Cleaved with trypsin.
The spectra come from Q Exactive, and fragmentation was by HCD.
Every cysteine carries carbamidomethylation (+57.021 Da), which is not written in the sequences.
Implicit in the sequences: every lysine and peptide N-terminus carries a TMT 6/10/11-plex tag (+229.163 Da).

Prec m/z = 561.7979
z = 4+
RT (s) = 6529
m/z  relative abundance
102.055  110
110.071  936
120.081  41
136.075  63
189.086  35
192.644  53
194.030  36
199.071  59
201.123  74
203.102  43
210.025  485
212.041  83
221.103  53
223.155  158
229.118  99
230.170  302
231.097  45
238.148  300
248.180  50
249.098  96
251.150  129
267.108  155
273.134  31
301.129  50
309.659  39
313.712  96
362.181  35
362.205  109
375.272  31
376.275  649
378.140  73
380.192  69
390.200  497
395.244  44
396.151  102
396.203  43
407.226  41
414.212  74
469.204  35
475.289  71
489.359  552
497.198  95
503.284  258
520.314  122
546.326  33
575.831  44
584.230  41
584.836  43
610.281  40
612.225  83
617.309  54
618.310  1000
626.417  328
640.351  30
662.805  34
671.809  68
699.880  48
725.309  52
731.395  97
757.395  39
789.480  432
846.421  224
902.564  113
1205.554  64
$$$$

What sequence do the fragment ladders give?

The precursor, m/z 561.7979 with charge state 4+, has neutral mass 2243.162 Da.

Stepping through the y ions from the C-terminus, beginning from water plus a proton (19.018):
y1 376.275: +357.257 = K(+229.16)
y2 489.359: +113.084 = L/I
y3 626.417: +137.058 = H
y4 789.480: +163.063 = Y
y5 902.564: +113.084 = L/I
Subtract the last y ion from the whole peptide (MH+): 1341.61 = residues not identified by this step

In the b series, reading runs from the N-terminus and begins at a proton (1.007):
b1 390.200: +389.193 = C(+57.02) with the terminal +229.16
b2 503.284: +113.084 = L/I
b3 618.310: +115.026 = D
b4 731.395: +113.085 = L/I
b5 846.421: +115.026 = D
b ion 1205.554: +359.133 = residues not identified by this step

The complement of y 902.564 lies 137.06 from b 1205.554: H

Sequence with mass gaps: CLDLD(359.133 Da)HLYHLK. Mass does not tell L from I, so L stands for either.

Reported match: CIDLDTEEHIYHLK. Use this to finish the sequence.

359.133 = TEE (calculated 359.133)
Its calculated mass is 2243.166 Da, and the precursor gives 2243.162.

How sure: 0.99
Identified fragments: immonium E 102.055 | immonium H 110.071 | immonium Y 136.075 | int ID-CO 201.123 | int TE-CO 203.102 | int HI-CO 223.155 | int ID 229.118 | whole tag 230.170 | int TE 231.097 | int EH-H2O 249.098 | int HI 251.150 | int EH 267.108 | int YH-CO 273.134 | int YH 301.129 | y_3^2+ 313.712 | int EHI-H2O 362.181 | a_1 362.205 | y_1 376.275 | int EEH-H2O 378.140 | int EHI 380.192 | b_1 390.200 | y_4^2+ 395.244 | int EEH 396.151 | int HIY 414.212 | a_2 475.289 | y_2 489.359 | int TEEH 497.198 | b_2 503.284 | y_6^2+ 520.314 | y_7-H2O^2+ 575.831 | y_7^2+ 584.836 | b_3 618.310 | y_3 626.417 | y_8-H2O^2+ 640.351 | b_9-H2O^2+ 662.805 | b_9^2+ 671.809 | y_9^2+ 699.880 | b_4 731.395 | y_10^2+ 757.395 | y_4 789.480 | b_5 846.421 | y_5 902.564 | b_8 1205.554